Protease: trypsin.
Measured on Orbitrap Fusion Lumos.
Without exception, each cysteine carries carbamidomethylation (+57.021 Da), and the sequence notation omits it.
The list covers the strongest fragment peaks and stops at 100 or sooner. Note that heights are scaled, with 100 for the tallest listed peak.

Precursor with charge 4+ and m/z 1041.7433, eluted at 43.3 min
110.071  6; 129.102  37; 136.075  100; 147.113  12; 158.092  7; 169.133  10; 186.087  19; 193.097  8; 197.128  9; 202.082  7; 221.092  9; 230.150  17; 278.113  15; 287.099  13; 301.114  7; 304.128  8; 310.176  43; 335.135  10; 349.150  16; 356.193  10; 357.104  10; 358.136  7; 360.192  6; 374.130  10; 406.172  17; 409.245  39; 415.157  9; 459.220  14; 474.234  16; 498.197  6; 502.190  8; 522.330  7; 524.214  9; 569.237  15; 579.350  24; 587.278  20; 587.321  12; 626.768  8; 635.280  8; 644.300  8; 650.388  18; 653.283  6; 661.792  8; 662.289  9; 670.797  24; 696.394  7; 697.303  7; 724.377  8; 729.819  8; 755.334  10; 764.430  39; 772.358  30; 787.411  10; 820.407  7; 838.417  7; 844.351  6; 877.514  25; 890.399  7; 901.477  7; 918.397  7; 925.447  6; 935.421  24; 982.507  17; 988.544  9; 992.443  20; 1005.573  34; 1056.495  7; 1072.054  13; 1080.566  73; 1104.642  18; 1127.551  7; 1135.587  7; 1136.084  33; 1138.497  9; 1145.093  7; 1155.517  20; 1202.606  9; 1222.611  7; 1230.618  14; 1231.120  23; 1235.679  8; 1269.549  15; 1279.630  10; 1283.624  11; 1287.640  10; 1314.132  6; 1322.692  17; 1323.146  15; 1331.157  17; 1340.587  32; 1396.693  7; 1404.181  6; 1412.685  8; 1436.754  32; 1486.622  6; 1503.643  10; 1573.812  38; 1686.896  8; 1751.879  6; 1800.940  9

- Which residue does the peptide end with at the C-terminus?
  Lysine, written K.

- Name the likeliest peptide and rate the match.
  TKNDGAGQYGYNAYSNGDQPVYNIHNSMVQLNAGIVYK
Probability correct: 0.99

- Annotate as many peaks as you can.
  147.113 y1 | 310.176 y2 | 409.245 y3 | 522.330 y4 | 579.350 y5 | 650.388 y6 | 764.430 y7 | 877.514 y8 | 1005.573 y9 | 1104.642 y10 | 1235.679 y11 | 1436.754 y13 | 1573.812 y14 | 787.411 y14^2 | 1686.896 y15 | 1800.940 y16 | 982.507 y17^2 | 1080.566 y19^2 | 1230.618 y22^2 | 1287.640 y23^2 | 1331.157 y24^2 | 1412.685 y25^2 | 230.150 b2 | 459.220 b4 | 587.278 b6 | 644.300 b7 | 772.358 b8 | 935.421 b9 | 992.443 b10 | 1269.549 b12 | 635.280 b12^2 | 1340.587 b13 | 670.797 b13^2 | 1503.643 b14 | 129.102 y1-H2O | 988.544 y9-NH3 | 1072.054 y19-NH3^2 | 1135.587 y20-H2O^2 | 1136.084 y20-NH3^2 | 1404.181 y25-NH3^2 | 755.334 b8-NH3 | 918.397 b9-NH3 | 626.768 b12-NH3^2 | 661.792 b13-H2O^2 | 662.289 b13-NH3^2 | 1486.622 b14-NH3 | 844.351 b16-NH3^2 | 158.092 int. GQ-CO | 169.133 int. PV-CO | 186.087 int. GQ | 193.097 int. YG-CO | 197.128 int. PV | 202.082 int. SN | 221.092 int. YG | 278.113 int. YN | 287.099 int. NDG | 301.114 int. GDQ | 335.135 int. GYN | 349.150 int. GQY | 356.193 int. QLN | 358.136 int. NDGA | 360.192 int. PVY | 374.130 int. SNGD | 406.172 int. GQYG | 415.157 int. NGDQ | 474.234 int. PVYN | 498.197 int. YGYN | 587.321 int. PVYNI | 724.377 int. PVYNIH | 110.071 imm H | 136.075 imm Y | 1231.120 y22^2 13C